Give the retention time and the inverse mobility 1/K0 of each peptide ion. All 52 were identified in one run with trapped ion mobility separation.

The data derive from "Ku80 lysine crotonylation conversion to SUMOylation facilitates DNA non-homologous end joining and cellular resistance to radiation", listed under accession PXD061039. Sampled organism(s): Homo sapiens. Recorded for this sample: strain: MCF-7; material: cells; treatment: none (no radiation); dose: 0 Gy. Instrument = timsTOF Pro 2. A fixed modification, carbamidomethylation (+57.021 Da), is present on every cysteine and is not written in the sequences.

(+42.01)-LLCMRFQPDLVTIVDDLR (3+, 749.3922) RT 45.3 min; 1/K0 = 0.949
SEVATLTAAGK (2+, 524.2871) RT 21.5 min; 1/K0 = 0.841
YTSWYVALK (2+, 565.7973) RT 42.1 min; 1/K0 = 0.895
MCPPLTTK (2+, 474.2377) RT 14.8 min; 1/K0 = 0.820
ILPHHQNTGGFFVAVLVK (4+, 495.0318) RT 42.3 min; 1/K0 = 0.834
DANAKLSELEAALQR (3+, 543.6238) RT 42.6 min; 1/K0 = 0.845
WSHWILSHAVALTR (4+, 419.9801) RT 39.9 min; 1/K0 = 0.844
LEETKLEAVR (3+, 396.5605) RT 29.1 min; 1/K0 = 0.734
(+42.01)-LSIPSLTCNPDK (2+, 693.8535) RT 38.5 min; 1/K0 = 0.997
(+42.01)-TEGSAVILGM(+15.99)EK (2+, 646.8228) RT 29.0 min; 1/K0 = 0.951
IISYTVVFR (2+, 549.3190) RT 44.5 min; 1/K0 = 0.885
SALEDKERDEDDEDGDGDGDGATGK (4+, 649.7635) RT 11.5 min; 1/K0 = 0.906
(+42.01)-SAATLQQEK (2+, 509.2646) RT 20.7 min; 1/K0 = 0.846
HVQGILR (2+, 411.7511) RT 15.3 min; 1/K0 = 0.800
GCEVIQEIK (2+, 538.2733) RT 26.6 min; 1/K0 = 0.874
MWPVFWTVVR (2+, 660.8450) RT 59.3 min; 1/K0 = 0.951
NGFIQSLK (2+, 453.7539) RT 31.1 min; 1/K0 = 0.822
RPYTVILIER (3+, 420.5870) RT 33.8 min; 1/K0 = 0.755
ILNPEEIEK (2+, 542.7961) RT 29.4 min; 1/K0 = 0.888
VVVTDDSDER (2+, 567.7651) RT 13.6 min; 1/K0 = 0.875
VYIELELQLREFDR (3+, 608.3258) RT 44.5 min; 1/K0 = 0.833
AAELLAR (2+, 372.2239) RT 19.6 min; 1/K0 = 0.734
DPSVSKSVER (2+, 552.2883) RT 29.0 min; 1/K0 = 0.884
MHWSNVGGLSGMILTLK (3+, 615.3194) RT 52.8 min; 1/K0 = 0.927
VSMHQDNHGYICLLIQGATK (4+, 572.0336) RT 41.0 min; 1/K0 = 0.857
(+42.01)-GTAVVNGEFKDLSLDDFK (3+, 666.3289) RT 51.8 min; 1/K0 = 0.925
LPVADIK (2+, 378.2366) RT 24.2 min; 1/K0 = 0.784
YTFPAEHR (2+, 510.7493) RT 19.2 min; 1/K0 = 0.851
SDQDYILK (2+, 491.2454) RT 25.8 min; 1/K0 = 0.856
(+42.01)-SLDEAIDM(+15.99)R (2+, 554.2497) RT 18.4 min; 1/K0 = 0.857
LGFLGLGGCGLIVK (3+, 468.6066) RT 36.2 min; 1/K0 = 0.781
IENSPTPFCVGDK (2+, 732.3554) RT 28.7 min; 1/K0 = 0.999
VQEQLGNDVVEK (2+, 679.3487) RT 21.7 min; 1/K0 = 0.959
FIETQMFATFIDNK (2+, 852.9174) RT 48.4 min; 1/K0 = 1.102
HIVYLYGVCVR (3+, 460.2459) RT 36.7 min; 1/K0 = 0.800
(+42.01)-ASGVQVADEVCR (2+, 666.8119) RT 32.5 min; 1/K0 = 0.994
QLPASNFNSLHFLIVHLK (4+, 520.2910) RT 51.9 min; 1/K0 = 0.829
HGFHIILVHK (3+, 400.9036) RT 24.1 min; 1/K0 = 0.744
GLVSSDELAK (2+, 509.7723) RT 24.9 min; 1/K0 = 0.849
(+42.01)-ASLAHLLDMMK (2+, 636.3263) RT 26.3 min; 1/K0 = 0.971
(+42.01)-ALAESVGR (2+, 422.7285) RT 14.5 min; 1/K0 = 0.801
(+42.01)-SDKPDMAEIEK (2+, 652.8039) RT 24.3 min; 1/K0 = 0.987
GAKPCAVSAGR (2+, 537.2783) RT 15.7 min; 1/K0 = 0.862
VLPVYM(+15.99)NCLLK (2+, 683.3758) RT 38.4 min; 1/K0 = 1.009
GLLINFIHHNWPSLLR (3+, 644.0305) RT 53.7 min; 1/K0 = 0.967
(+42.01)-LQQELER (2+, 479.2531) RT 18.9 min; 1/K0 = 0.836
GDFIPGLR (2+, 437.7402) RT 38.6 min; 1/K0 = 0.792
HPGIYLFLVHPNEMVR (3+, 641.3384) RT 46.4 min; 1/K0 = 0.902
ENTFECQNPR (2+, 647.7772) RT 15.2 min; 1/K0 = 0.935
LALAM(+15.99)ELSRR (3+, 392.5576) RT 36.7 min; 1/K0 = 0.750
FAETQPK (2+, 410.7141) RT 11.9 min; 1/K0 = 0.788
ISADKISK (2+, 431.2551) RT 14.2 min; 1/K0 = 0.786